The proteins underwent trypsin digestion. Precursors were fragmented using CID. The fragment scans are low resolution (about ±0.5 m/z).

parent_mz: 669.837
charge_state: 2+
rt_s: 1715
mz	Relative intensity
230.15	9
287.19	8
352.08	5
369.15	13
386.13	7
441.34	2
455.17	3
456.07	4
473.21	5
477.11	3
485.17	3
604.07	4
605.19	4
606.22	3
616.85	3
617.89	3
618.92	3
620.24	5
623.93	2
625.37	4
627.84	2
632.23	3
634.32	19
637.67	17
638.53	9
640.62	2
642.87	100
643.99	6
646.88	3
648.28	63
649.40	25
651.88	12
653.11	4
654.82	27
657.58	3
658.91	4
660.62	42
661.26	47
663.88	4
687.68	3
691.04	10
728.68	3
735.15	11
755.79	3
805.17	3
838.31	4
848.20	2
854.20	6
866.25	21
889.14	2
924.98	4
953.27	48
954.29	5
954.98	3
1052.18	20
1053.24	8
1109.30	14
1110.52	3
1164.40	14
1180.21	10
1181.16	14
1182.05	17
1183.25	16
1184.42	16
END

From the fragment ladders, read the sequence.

Charge 2+ and m/z 669.837 put the neutral mass of the precursor at 1337.659 Da.

Reading the y ions from the C-terminus, with water plus a proton (19.018) as the start:
y 386.13: +367.11 = a gap of unknown composition
y 473.21: +87.08 = S
y 604.07: +130.86 = M
y 691.04: +86.97 = S
y 854.20: +163.16 = Y
y 1052.18: +197.98 = a gap that may be P + T, or V + V (this step gives no order)
Gap from the last y ion to MH+: 286.49 = G with the terminal +229.16

b ions, from the N-terminus, starting at a proton (1.007):
b1 287.19: +286.18 = G with the terminal +229.16
b3 485.17: +197.98 = a gap that may be P + T, or V + V (this step gives no order)
b4 648.28: +163.11 = Y
b5 735.15: +86.87 = S
b6 866.25: +131.10 = M
b7 953.27: +87.02 = S
b9 1164.40: +211.13 = a gap that may be N + P (this step gives no order)
From: last b ion; to: whole peptide (MH+ - H2O); difference: 156.26 = R

Together the steps give (tmt)-G<gap 197.98>YSMS<gap 211.13>R, with each open stretch written as its mass.

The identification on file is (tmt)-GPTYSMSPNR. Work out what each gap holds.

The gap of 197.98 is PT, calculated 198.100.
The gap of 211.13 is PN, calculated 211.096.
Total: 1337.660 Da calculated, 1337.659 Da from the precursor.

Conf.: 0.99
Matched peaks:
287.19 → b1+
369.15 → y3-NH3+
386.13 → y3+
455.17 → y4-H2O+
456.07 → y4-NH3+
473.21 → y4+
485.17 → b3+
604.07 → y5+
620.24 → a4+
648.28 → b4+
649.40 → b4+ M+1
660.62 → p-H2O++
691.04 → y6+
735.15 → b5+
838.31 → a6+
848.20 → b6-H2O+
854.20 → y7+
866.25 → b6+
953.27 → b7+
954.29 → b7+ M+1
1052.18 → y9+
1053.24 → y9+ M+1
1164.40 → b9+